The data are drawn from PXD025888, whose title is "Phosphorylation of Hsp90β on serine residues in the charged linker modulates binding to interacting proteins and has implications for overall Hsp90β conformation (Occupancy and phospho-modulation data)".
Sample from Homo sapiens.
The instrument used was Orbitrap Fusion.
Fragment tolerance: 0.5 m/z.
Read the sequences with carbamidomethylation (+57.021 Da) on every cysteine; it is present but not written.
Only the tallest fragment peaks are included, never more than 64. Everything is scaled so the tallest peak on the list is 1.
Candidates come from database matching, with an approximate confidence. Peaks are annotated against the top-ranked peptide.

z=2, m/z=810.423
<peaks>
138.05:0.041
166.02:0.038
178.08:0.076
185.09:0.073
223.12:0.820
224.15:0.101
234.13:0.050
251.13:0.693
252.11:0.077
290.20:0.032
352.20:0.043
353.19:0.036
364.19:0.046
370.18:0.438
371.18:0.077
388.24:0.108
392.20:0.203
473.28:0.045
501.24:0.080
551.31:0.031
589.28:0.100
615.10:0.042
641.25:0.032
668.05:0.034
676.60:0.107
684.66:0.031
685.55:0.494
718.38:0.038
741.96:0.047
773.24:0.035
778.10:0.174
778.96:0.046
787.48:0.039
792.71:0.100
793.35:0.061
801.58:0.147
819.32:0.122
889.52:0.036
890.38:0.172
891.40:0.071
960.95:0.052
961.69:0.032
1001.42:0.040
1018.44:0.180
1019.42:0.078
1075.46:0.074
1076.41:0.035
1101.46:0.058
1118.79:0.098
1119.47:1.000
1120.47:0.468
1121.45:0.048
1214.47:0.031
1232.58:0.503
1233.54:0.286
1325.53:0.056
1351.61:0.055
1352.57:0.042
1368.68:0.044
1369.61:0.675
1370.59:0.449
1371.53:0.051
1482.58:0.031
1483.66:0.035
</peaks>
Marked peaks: 185.09 -> y1 | 223.12 -> a2 | 251.13 -> b2 | 370.18 -> b3-H2O | 371.18 -> b3-H2O M+1 | 388.24 -> b3 | 392.20 -> b7-H2O++ | 473.28 -> a4 | 501.24 -> b4 | 589.28 -> y5 | 685.55 -> y12++ | 718.38 -> y6 | 741.96 -> y13++ | 801.58 -> p-H2O++ | 819.32 -> y7 | 890.38 -> y8 | 891.40 -> y8 M+1 | 1001.42 -> y9-NH3 | 1018.44 -> y9 | 1019.42 -> y9 M+1 | 1101.46 -> y10-H2O | 1119.47 -> y10 | 1120.47 -> y10 M+1 | 1214.47 -> y11-H2O | 1232.58 -> y11 | 1351.61 -> y12-H2O | 1369.61 -> y12 | 1370.59 -> y12 M+1 | 1482.58 -> y13 | 1483.66 -> y13 M+1
Shortlist:
  HIHITQATETTTTR(+10) - 99%
Molecular formula: C61[13C]6H112N18[15N]4O24
Monoisotopic mass: 1618.8303 Da
Bond coverage: 10 of 13
Protein match: Clathrin interactor 1 (CLINT1, Q14677)
Residues: 261-274
Neutral mass: 1618.831 Da
Residues whose order the peaks leave open: none